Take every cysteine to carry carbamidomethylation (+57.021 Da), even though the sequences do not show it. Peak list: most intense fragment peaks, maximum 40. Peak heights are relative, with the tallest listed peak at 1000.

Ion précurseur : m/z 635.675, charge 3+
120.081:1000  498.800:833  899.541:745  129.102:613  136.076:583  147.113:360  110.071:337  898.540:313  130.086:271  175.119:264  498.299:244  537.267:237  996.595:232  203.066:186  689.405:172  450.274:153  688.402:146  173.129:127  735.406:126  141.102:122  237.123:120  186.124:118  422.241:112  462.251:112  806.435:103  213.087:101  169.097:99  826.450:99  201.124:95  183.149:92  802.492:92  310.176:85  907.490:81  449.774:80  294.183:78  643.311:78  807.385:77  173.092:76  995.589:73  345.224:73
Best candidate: MSFLRSFLPPGPTEGLR
Reliability: leaning
Runners-up: none
Fragment annotation: 175.119 [y1 +R], 345.224 [y3 +GL], 826.450 [y8], 462.251 [y9^2+ +P], 120.081 [immonium F]

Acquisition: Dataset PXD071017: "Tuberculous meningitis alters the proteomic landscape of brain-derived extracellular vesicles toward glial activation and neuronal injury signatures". The material is from Oryctolagus cuniculus. Recorded for this sample: material: brain-derived extracellular vesicles. Proteolytic enzyme: trypsin. Source instrument: Orbitrap Exploris 240.